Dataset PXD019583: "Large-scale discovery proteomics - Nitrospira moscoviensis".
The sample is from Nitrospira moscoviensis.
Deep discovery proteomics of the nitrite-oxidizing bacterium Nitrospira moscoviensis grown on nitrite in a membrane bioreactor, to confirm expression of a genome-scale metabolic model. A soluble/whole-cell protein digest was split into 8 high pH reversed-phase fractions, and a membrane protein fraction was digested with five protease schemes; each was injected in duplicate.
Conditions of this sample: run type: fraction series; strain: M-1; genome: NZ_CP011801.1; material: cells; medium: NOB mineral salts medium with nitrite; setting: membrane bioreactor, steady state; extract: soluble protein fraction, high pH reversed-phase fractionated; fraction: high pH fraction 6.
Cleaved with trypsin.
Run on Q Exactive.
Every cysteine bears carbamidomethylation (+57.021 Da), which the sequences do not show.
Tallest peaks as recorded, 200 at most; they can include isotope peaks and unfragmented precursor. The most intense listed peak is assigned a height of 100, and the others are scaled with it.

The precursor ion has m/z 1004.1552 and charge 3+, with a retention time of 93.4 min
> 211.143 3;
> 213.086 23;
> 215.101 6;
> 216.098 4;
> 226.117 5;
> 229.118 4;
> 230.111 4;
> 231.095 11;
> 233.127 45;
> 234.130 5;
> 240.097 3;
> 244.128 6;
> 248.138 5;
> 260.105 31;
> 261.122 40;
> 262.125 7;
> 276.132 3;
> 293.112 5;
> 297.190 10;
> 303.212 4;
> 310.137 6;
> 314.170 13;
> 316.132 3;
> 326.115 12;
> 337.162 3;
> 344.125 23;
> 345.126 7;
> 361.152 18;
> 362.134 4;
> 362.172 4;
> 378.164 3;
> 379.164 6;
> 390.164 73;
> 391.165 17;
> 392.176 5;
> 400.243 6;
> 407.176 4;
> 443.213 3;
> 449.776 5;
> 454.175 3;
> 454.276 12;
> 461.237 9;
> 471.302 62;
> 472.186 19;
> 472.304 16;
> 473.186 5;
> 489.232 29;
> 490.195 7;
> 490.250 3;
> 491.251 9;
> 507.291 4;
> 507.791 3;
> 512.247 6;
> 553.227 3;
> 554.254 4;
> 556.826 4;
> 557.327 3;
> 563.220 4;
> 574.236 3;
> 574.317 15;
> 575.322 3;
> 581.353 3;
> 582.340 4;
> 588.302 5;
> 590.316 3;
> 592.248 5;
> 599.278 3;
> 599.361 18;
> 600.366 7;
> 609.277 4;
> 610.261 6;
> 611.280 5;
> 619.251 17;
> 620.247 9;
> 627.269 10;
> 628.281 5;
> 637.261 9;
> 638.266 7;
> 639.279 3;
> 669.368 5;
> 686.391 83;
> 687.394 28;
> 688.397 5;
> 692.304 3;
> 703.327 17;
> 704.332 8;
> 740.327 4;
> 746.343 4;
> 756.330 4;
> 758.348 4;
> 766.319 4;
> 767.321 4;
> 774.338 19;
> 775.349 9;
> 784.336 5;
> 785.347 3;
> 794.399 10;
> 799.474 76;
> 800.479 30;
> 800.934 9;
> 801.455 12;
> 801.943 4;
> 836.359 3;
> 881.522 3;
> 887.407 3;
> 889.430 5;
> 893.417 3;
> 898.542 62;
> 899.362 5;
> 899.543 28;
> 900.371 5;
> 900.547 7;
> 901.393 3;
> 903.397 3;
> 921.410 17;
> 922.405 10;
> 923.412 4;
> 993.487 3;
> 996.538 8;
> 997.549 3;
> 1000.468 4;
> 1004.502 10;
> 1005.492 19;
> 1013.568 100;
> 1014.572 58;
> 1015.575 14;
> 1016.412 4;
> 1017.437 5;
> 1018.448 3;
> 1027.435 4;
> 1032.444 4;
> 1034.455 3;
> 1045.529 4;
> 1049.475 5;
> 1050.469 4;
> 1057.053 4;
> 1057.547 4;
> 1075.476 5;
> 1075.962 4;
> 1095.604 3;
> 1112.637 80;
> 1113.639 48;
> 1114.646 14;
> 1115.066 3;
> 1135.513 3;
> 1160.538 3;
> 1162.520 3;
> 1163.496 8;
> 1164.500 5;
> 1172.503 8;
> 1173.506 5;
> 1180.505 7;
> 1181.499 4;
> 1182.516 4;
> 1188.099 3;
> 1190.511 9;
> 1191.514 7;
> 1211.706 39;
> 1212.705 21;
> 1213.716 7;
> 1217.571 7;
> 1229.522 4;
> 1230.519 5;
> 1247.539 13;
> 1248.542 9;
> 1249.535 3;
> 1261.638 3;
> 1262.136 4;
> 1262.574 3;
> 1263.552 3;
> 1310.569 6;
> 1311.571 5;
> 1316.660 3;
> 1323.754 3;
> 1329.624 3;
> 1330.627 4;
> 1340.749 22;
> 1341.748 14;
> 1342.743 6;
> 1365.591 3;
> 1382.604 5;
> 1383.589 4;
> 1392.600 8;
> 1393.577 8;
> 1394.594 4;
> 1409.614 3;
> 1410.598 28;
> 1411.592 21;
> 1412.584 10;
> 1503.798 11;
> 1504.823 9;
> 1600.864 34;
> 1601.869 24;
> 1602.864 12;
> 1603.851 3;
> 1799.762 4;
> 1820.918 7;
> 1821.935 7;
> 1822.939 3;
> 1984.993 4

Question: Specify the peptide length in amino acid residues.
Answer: It contains 25 residues.

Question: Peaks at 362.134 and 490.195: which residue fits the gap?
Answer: Observed 128.061, residue mass 128.059, matched to glutamine (Q).

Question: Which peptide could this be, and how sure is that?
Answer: ETMQFFDKYGYPYEVVDVLSQPAKR
Chance of being right: 99%

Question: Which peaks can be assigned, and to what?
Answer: y9+ at 1013.568 | y6+ at 686.391 | y10+ at 1112.637 | y7+ at 799.474 | PYE internal at 390.164 | y4+ at 471.302 | y8+ at 898.542 | y9+ isotope at 1014.572 | y10+ isotope at 1113.639 | YP-CO internal at 233.127 | YP internal at 261.122 | y11+ at 1211.706 | y14+ at 1600.864 | MQ internal at 260.105 | y7+ isotope at 800.479 | PYEV internal at 489.232 | y6+ isotope at 687.394 | y8+ isotope at 899.543 | b11+ at 1410.598 | y14+ isotope at 1601.869 | b2-H2O+ at 213.086 | b3-H2O+ at 344.125 | y12+ at 1340.749 | b11+ isotope at 1411.592 | y11+ isotope at 1212.705 | b4-H2O+ at 472.186 | TMQ internal at 361.152 | y5+ at 599.361 | PYEVVD internal at 703.327 | b5-H2O+ at 619.251 | PYE internal isotope at 391.165 | y4+ isotope at 472.304 | y12+ isotope at 1341.748 | y9+ 2nd isotope at 1015.575 | y10+ 2nd isotope at 1114.646 | b10+ at 1247.539 | VVD internal at 314.170 | y4-NH3+ at 454.276 | y14+ 2nd isotope at 1602.864 | b2+ at 231.095 | y13+ at 1503.798 | PAK internal at 297.190 | b11+ 2nd isotope at 1412.584 | y14++ at 800.934 | b10+ isotope at 1248.542 | b5+ at 637.261 | YEVV internal at 491.251 | b9+ at 1190.511 | b11-NH3+ at 1393.577 | b9-H2O+ at 1172.503 | PYEVVD internal isotope at 704.332 | y9-NH3+ at 996.538 | b11-H2O+ at 1392.600 | y8+ 2nd isotope at 900.547 | y11+ 2nd isotope at 1213.716 | b3-H2O+ isotope at 345.126 | b4+ at 490.195 | YP internal isotope at 262.125 | b5+ isotope at 638.266 | b9+ isotope at 1191.514 | y5+ isotope at 600.366 | VD internal at 215.101 | KYGY internal at 512.247 | y7++ at 400.243 | y12+ 2nd isotope at 1342.743 | DK internal at 244.128 | YP-CO internal isotope at 234.130 | b9-H2O+ isotope at 1173.506 | b14++ at 900.371 | y8++ at 449.776 | a11+ at 1382.604 | PYEVV internal at 588.302 | b4-H2O+ isotope at 473.186 | b10-NH3+ at 1230.519 | y6+ 2nd isotope at 688.397 | b7+ at 899.362 | YE internal at 293.112 | QF-CO internal at 248.138 | y6-NH3+ at 669.368 | QP internal at 226.117 | b6+ at 784.336 | y10++ at 556.826 | y2+ at 303.212 | b10-H2O+ at 1229.522 | EV internal at 229.118 | y5-NH3+ at 582.340 | b14+ at 1799.762 | MQF internal at 407.176 | b6-H2O+ at 766.319 | a6+ at 756.330 | y9++ at 507.291 | b3+ at 362.134 | SQ internal at 216.098 | y10-NH3+ at 1095.604 | y9++ isotope at 507.791 | y22-NH3++ at 1316.660 | QF internal at 276.132 | b10+ 2nd isotope at 1249.535 | y8-NH3+ at 881.522 | a9+ at 1162.520 | EVVD internal at 443.213 | YPYE internal at 553.227 | y10++ isotope at 557.327 | y9-NH3+ isotope at 997.549

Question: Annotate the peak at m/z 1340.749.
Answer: Assignment for m/z 1340.749: y12+, i.e. the last 12 residues (EVVDVLSQPAKR), charge 1+.